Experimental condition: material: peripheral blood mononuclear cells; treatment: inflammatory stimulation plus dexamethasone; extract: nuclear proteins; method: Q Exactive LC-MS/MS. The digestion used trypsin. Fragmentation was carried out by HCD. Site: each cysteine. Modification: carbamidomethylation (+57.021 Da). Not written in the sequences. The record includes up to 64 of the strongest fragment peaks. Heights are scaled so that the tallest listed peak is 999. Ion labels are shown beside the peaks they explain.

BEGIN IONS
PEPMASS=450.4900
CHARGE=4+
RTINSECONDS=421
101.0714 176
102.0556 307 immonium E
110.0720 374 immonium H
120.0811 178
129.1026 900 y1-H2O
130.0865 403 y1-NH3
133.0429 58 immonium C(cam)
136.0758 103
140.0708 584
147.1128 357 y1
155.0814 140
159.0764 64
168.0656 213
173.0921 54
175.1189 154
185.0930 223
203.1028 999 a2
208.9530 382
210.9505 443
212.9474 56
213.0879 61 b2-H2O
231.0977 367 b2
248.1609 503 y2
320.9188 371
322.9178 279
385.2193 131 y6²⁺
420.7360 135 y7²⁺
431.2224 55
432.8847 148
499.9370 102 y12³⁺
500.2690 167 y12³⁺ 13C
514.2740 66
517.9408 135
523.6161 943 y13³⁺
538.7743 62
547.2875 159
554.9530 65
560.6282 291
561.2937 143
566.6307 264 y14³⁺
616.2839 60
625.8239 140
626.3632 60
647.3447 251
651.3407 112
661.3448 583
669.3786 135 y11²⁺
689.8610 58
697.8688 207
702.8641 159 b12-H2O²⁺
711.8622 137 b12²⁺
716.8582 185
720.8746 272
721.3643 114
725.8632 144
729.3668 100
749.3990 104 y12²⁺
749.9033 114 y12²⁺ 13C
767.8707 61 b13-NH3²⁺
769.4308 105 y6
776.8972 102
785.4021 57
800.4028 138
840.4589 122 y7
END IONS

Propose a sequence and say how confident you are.
1) TEACDRLLAHRVETK (90%)

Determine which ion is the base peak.
At m/z 203.1028: a2, corresponding to the first 2 residues (TE), charge 1+, minus CO.

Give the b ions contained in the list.
b2 and b12.

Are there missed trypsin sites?
The enzyme failed to cut after R6 and R11, giving a count of 2.